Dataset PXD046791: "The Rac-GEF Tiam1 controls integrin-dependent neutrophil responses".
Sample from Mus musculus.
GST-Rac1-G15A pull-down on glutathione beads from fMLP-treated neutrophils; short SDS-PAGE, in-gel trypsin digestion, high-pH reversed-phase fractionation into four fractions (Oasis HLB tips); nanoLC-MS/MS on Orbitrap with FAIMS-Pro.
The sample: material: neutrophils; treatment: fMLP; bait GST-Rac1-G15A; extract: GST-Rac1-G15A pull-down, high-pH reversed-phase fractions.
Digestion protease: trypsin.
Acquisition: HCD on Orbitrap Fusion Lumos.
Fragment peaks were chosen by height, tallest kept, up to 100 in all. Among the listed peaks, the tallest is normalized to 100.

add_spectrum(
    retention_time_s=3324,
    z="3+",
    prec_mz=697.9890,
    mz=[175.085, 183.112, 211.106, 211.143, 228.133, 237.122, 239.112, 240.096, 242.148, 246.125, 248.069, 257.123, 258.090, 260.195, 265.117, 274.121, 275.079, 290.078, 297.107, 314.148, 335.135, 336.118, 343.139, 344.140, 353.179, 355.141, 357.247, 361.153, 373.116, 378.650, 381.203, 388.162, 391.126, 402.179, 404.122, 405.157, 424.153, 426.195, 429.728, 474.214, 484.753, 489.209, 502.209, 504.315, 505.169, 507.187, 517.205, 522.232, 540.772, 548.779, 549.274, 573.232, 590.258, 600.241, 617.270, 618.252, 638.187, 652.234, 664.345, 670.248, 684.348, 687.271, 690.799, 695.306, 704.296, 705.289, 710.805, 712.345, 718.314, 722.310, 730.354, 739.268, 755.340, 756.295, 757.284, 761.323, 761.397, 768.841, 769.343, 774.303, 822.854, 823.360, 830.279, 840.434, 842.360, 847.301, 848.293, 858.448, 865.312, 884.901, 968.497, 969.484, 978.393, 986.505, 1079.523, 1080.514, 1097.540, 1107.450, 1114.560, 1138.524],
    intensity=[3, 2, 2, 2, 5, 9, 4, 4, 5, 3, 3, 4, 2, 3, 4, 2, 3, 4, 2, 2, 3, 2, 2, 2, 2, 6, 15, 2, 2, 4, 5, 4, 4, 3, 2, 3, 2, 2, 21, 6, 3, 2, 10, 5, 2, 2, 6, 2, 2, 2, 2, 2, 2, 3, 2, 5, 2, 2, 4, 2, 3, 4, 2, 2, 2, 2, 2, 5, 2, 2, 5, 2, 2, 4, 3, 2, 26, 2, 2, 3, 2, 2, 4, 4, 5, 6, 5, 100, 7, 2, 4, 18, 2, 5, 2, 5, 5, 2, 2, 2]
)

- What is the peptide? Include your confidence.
  1) LNC(+57.02)ETSC(+57.02)LQQPPC(+57.02)FPLK	99%

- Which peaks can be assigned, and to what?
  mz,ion
211.106,b2-NH3
211.143,internal-PL
228.133,b2
242.148,internal-LQ
246.125,internal-C(+57.02)L-CO
248.069,internal-SC(+57.02)
257.123,internal-QQ
258.090,internal-PC(+57.02)
260.195,y2
274.121,internal-C(+57.02)L
275.079,internal-NC(+57.02)
290.078,internal-C(+57.02)E
343.139,internal-SC(+57.02)L-H2O
355.141,internal-PPC(+57.02)
357.247,y3
361.153,internal-SC(+57.02)L
373.116,internal-C(+57.02)ET-H2O
381.203,y6²⁺
388.162,b3
391.126,internal-C(+57.02)ET
402.179,internal-C(+57.02)LQ
404.122,internal-NC(+57.02)E
405.157,internal-PC(+57.02)F
429.728,y7²⁺
489.209,a4
502.209,internal-PPC(+57.02)F
504.315,y4
505.169,internal-NC(+57.02)ET
517.205,b4
549.274,y9-NH3²⁺
590.258,a5
600.241,b5-H2O
618.252,b5
664.345,y5
687.271,b6-H2O
705.289,b6
712.345,internal-PPC(+57.02)FPL
761.397,y6
847.301,b7-H2O
848.293,b7-NH3
858.448,y7
865.312,b7
969.484,y8-NH3
978.393,b8
986.505,y8
1097.540,y9-NH3
1114.560,y9

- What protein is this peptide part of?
  Myeloperoxidase (Mpo, P11247), residues 253 to 269.

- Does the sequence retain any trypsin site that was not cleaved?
  No missed sites.

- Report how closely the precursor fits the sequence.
  The theoretical value, m/z 697.9935, yields a relative error of -6.5 ppm.